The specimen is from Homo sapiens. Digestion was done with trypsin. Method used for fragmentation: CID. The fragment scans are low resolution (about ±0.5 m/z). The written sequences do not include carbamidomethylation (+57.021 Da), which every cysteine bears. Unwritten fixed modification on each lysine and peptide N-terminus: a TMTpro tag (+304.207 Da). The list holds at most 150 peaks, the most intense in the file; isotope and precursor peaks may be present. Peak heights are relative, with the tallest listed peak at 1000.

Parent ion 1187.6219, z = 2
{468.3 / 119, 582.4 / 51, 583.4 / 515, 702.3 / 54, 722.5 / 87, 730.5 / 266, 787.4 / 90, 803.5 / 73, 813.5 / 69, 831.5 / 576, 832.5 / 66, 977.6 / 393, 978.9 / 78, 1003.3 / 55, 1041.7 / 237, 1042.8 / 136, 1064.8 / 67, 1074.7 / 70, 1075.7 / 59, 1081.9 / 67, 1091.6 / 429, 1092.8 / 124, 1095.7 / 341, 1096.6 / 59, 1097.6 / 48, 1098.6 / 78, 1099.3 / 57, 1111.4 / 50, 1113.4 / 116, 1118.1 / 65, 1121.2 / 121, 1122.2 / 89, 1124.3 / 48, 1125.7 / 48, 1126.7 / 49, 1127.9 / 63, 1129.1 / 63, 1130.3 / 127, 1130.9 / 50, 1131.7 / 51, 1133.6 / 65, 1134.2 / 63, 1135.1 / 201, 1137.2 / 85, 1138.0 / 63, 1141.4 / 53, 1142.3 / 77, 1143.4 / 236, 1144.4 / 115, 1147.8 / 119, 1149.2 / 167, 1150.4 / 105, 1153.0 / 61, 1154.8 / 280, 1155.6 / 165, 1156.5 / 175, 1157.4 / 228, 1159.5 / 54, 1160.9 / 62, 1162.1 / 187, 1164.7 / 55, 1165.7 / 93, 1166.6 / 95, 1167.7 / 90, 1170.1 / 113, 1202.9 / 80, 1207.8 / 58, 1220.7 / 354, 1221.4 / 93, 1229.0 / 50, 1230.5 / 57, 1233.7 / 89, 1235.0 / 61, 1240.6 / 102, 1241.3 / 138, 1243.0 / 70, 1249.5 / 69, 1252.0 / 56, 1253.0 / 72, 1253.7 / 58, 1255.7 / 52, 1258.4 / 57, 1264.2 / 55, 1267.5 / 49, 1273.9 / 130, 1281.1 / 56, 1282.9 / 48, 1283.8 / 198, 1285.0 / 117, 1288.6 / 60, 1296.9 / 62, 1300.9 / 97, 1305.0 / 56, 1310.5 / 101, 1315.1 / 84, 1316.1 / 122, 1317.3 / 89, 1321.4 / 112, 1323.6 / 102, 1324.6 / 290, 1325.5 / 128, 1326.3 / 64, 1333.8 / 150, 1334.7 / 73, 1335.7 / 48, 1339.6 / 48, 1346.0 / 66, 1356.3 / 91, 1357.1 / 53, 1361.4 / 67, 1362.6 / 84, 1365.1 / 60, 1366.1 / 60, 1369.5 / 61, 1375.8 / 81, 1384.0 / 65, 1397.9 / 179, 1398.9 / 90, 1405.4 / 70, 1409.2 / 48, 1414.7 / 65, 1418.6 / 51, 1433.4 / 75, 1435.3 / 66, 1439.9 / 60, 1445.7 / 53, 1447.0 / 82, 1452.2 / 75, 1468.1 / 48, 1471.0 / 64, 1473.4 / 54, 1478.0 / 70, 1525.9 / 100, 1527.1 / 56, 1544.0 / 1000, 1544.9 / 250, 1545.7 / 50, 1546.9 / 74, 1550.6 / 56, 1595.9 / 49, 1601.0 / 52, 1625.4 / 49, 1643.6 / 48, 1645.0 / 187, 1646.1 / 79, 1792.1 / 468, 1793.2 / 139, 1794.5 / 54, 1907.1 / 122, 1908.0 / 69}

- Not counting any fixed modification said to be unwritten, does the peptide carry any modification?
  No reportable modification.

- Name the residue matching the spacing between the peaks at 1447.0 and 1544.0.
  They sit 97.0 apart, and that matches proline (P) (residue mass 97.1).

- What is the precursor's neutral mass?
  The expression (m/z − 1.00728) × 2 evaluates to 2373.229 Da.

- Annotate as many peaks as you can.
  y6+ at 722.5, y9+ +PSA at 977.6, y10+ +N at 1091.6, y11+ +E at 1220.7, y12+ +I at 1333.8, y13+ +L at 1447.0, y14+ +P at 1544.0, y15+ +T at 1645.0, y16+ +F at 1792.1, y17+ +D at 1907.1, b1+ +Y at 468.3, b2+ +D at 583.4, b3+ +F at 730.5, b4+ +T at 831.5, b6+ +PL at 1041.7, b7+ +I at 1154.8, b8+ +E at 1283.8, b9+ +N at 1397.9, y10-NH3+ at 1074.7, y14-H2O+ at 1525.9, b4-H2O+ at 813.5, a4+ at 803.5, a7+ at 1126.7, a8+ at 1255.7, b4+ 13C at 832.5, b6+ 13C at 1042.8, y10-NH3+ 13C at 1075.7, y10+ 13C at 1092.8, b7+ 13C at 1155.6, y12+ 13C at 1334.7, b9+ 13C at 1398.9, y14-H2O+ 13C at 1527.1, y14+ 13C at 1544.9, y15+ 13C at 1646.1, y16+ 13C at 1793.2, y17+ 13C at 1908.0

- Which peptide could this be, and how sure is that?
  YDFTPLIENPSATGEFLR (confidence 0.99)

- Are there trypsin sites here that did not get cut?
  Missed sites: 0.

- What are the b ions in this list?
  b1, b2, b3, b4, b6, b7, b8 and b9.

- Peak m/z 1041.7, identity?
  Identity of m/z 1041.7: b6+ - the first 6 residues (YDFTPL), charge 1+.